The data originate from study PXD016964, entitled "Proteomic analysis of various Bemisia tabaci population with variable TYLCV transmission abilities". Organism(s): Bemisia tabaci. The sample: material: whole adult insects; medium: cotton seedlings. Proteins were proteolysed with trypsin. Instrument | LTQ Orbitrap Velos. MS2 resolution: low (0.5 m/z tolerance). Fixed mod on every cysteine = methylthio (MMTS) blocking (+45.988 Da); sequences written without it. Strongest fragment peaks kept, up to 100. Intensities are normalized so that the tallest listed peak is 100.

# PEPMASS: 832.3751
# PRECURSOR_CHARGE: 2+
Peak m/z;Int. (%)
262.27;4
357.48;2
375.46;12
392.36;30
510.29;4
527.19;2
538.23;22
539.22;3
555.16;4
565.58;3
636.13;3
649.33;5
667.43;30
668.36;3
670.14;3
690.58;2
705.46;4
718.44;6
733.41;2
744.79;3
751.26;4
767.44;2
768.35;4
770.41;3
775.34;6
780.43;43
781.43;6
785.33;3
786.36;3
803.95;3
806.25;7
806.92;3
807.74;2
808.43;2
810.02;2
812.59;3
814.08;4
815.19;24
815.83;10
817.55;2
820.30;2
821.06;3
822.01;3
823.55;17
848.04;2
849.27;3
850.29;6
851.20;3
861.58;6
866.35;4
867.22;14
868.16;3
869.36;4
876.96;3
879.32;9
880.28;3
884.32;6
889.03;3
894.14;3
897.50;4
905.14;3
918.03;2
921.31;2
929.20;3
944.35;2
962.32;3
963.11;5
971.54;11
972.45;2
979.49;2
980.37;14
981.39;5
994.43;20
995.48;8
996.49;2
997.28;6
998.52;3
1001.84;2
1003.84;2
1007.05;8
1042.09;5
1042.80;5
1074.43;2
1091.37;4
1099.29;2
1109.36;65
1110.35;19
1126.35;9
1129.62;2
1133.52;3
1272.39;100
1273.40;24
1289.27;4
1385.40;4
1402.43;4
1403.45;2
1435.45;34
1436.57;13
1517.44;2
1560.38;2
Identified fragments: b3 = 392.36; a4 = 527.19; y4 = 538.23; y4 isotope = 539.22; b4 = 555.16; y5-H2O = 649.33; y5 = 667.43; y5 isotope = 668.36; b5 = 670.14; y6 = 780.43; y6 isotope = 781.43; b6 = 785.33; p-H2O(2+) = 823.55; b7-H2O = 866.35; b7-NH3 = 867.22; b7-NH3 isotope = 868.16; y7 = 879.32; y7 isotope = 880.28; b7 = 884.32; b8-H2O = 979.49; b8-NH3 = 980.37; b8-NH3 isotope = 981.39; y8 = 994.43; y8 isotope = 995.48; b8 = 997.28; y9-H2O = 1091.37; y9 = 1109.36; y9 isotope = 1110.35; b9 = 1126.35; y10 = 1272.39; y10 isotope = 1273.40; b11 = 1402.43; b11 isotope = 1403.45; y11 = 1435.45; y11 isotope = 1436.57; b12 = 1517.44
Sequence: NNYYDDVIEYLDK
Confidence: almost certain
Chemical formula: C75H106N16O27
Bonds covered: 10 of 12
From protein: Flightin (BEMITA_LOCUS2896, A0A9P0A3G7)
Organism: Bemisia tabaci
Measured neutral mass: 1662.736 Da
Stretches of unproven order: Y10-L11